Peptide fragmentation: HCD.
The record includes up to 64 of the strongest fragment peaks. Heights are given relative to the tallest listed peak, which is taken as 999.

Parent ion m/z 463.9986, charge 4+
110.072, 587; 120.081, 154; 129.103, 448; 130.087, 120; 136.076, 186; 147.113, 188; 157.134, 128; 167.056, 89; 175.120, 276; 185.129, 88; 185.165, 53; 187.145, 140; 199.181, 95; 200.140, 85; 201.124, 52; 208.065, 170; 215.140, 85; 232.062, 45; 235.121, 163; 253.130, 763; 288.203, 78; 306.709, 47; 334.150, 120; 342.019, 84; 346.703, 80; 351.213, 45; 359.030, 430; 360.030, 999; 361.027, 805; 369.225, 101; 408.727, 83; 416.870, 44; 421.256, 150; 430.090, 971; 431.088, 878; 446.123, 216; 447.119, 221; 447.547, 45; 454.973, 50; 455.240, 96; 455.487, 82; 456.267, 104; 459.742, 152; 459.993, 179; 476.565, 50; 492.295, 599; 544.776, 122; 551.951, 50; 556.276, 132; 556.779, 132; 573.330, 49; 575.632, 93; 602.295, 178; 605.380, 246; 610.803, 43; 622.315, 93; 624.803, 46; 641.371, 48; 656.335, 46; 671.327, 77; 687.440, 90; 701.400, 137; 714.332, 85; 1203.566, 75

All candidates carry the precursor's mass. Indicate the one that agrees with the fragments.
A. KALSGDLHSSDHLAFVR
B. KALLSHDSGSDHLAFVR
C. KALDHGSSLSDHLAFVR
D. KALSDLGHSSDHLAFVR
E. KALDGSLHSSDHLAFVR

B, i.e. KALLSHDSGSDHLAFVR. Matched b and y ions: 11 for A, 17 for B, 11 for C, 11 for D and 11 for E.

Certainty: near certain, 99%
Interpreted peaks:
ion	m/z
y4	492.295
H immonium	110.072
y1	175.120
y5	605.380
prec-NH3^4 isotope	459.993
y11^2	602.295
F immonium	120.081
prec-NH3^4	459.742
y3	421.256
b11^2 isotope	556.779
b11^2	556.276
y10^2	544.776
b9^2	455.240
y16^3	575.632
b2	200.140
y13^2	714.332
y11	1203.566
y15^3	551.951
y13^3	476.565
b12^2	624.803
y12^3	447.547
b12^3	416.870